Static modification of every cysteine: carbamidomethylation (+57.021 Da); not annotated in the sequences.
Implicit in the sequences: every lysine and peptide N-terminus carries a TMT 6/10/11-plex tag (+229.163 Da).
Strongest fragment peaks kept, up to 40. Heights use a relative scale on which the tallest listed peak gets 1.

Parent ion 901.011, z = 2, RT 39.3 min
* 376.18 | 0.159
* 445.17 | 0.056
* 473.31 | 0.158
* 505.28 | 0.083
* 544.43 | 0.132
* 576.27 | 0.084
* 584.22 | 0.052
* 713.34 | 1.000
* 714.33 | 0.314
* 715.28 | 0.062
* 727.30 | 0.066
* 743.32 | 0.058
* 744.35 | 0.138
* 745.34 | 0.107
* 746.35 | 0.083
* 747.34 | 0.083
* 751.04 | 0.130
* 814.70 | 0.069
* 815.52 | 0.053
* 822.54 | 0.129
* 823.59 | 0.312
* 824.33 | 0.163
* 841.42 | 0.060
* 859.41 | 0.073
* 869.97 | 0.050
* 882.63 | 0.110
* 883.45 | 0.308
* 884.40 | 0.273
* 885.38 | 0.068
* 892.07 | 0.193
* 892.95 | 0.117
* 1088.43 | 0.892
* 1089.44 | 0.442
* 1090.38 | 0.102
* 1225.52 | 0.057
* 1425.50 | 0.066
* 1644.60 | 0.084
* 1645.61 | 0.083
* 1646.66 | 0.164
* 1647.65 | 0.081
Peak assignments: 376.18 y1 | 445.17 b3 | 505.28 y2 | 576.27 y3 | 713.34 y4 | 714.33 y4 isotope | 751.04 y10^2 | 841.42 b5-18 | 859.41 b5 | 892.07 precursor-18^2 | 1088.43 b7 | 1089.44 b7 isotope | 1225.52 b8
What it could be:
- AGSGKNDHAEK | near certain
Explained intensity: 53%
From protein: Ran-specific GTPase-activating protein (RANBP1, P43487)
Position in protein: 169-179
Order taken from the database: G2-S3, G4-K5, N6-D7

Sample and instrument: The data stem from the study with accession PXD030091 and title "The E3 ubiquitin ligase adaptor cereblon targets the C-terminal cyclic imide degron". The study covers Homo sapiens and Bos taurus. Experimental condition: strain: MM.1S; material: cells. Cleavage enzyme: trypsin. For these measurements the instrument was Orbitrap Fusion Lumos and fragmentation was done by CID. Expect fragment mass errors of up to 0.5 m/z.